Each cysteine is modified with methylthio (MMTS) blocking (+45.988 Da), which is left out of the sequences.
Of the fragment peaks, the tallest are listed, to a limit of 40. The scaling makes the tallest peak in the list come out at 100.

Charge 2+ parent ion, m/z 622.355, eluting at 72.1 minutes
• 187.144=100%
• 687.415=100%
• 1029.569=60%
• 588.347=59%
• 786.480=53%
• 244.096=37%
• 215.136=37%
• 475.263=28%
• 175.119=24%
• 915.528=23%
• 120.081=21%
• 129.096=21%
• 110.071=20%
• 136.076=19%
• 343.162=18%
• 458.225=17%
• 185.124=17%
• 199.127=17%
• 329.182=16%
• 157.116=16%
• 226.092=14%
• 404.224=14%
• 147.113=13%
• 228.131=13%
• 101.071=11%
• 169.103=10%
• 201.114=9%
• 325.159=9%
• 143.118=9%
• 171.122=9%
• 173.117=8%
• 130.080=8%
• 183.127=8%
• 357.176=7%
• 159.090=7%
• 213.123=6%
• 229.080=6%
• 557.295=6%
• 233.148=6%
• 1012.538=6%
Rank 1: TLNEVVIASAAR (confident)
Mods: none; Theoretical neutral mass: 1242.6932 Da; Intensity explained: 60%; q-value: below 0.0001; Source protein: acetyl-CoA C-acetyltransferase (ACAT1, A0A8V0XE68); Residues: 32-43
Peak assignments:
y1 175.119
a2 187.144
b3 329.182
int. NEV 343.162
int. LNE 357.176
y4 404.224
b4 458.225
y5 475.263
b5 557.295
y6 588.347
y7 687.415
y8 786.480
y9 915.528
y10-17 1012.538
y10 1029.569

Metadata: Sample organism: Gallus gallus. The study asks how chicken astrovirus infection, linked to white chick syndrome, changes the spleen proteome. Twenty-one-day-old specific-pathogen-free White Leghorn chickens were orally infected with the virus or given PBS, and spleens taken 4 days later were compared by label-free quantitative proteomics and integrated with earlier RNA-seq data. Peptides were produced with trypsin as the protease. Measured on Q Exactive.